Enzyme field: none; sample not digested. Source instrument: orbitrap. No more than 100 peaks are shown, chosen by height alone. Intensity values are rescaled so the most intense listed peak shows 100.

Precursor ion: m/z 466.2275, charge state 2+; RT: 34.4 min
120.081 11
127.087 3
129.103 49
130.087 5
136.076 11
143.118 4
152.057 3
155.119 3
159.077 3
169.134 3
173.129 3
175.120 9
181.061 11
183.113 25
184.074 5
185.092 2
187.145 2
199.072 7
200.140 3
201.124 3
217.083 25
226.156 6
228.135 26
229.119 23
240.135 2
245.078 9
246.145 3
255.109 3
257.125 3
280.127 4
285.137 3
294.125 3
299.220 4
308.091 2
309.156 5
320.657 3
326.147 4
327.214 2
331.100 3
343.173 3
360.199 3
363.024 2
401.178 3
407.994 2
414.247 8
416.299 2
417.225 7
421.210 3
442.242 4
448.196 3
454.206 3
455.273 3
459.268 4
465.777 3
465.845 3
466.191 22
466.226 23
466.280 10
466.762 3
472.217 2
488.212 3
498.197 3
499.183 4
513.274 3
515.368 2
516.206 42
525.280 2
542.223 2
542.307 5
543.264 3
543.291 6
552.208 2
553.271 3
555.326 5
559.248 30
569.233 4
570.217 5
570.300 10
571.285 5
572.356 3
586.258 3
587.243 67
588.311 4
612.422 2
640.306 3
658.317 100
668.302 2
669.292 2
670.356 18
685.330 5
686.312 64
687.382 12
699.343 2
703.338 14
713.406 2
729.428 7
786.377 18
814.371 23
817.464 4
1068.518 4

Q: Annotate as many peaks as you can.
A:
246.15 y2
572.36 y5
687.38 y6
245.08 b2
516.21 b4
587.24 b5
294.13 b5++
686.31 b6
814.37 b7
228.14 y2-H2O
229.12 y2-NH3
555.33 y5-NH3
670.36 y6-NH3
498.20 b4-H2O
499.18 b4-NH3
569.23 b5-H2O
570.22 b5-NH3
668.30 b6-H2O
669.29 b6-NH3
217.08 a2
488.21 a4
559.25 a5
658.32 a6
786.38 a7
466.23 precursor++
327.21 internal RAV
343.17 internal DRA
401.18 internal EDR
442.24 internal DRAV
455.27 internal RAVQ
472.22 internal EDRA

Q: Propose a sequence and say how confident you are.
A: DEDRAVQV
Confidence: 99%

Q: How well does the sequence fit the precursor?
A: The error is -0.2 ppm, given a calculated m/z of 466.2276.

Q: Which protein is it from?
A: E2F-associated phosphoprotein (EAPP, Q56P03), residues 113 to 120.

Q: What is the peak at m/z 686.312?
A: The m/z 686.312 peak is b6, meaning the first 6 residues (DEDRAV), charge 1+.